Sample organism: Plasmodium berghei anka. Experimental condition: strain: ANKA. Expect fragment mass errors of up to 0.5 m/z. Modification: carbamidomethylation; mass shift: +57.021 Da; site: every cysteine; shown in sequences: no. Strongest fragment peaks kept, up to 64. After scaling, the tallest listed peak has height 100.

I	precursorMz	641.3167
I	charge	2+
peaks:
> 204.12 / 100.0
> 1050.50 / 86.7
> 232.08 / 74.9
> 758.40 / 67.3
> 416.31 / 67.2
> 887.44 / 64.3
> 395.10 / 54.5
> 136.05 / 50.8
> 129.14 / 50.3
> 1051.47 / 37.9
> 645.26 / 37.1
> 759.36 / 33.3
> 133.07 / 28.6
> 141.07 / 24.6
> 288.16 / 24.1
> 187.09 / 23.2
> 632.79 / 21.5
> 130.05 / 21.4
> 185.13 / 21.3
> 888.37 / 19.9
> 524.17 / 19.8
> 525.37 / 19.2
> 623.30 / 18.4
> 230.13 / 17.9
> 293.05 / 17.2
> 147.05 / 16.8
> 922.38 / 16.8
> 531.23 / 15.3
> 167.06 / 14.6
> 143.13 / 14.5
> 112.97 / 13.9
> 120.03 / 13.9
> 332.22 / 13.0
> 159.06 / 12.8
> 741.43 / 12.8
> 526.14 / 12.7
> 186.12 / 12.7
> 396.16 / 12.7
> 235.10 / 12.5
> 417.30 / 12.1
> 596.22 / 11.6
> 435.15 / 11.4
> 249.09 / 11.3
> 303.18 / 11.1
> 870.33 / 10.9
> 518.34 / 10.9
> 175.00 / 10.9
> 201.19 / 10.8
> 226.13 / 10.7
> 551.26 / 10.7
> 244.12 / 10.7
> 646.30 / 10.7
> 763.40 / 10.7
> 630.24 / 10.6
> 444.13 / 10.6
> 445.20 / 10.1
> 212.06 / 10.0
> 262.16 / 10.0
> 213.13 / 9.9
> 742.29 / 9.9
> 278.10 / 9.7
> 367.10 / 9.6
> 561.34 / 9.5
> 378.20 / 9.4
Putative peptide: CAYELNDIRK 99%
Elemental formula: C54H88N16O18S
Monoisotopic mass: 1280.6183 Da
Bonds covered: 9 of 9
Stretches of unproven order: none
Ions assigned: 147.05: y1, 303.18: y2, 416.31: y3, 531.23: y4, 645.26: y5, 758.40: y6, 887.44: y7, 1050.50: y8, 561.34: y9²⁺, 232.08: b2, 395.10: b3, 524.17: b4, 129.14: y1-H2O, 741.43: y6-NH3, 133.07: a1, 204.12: a2, 367.10: a3, 136.05: imm(Y), 396.16: b3+i, 417.30: y3+i, 646.30: y5+i, 759.36: y6+i, 888.37: y7+i, 1051.47: y8+i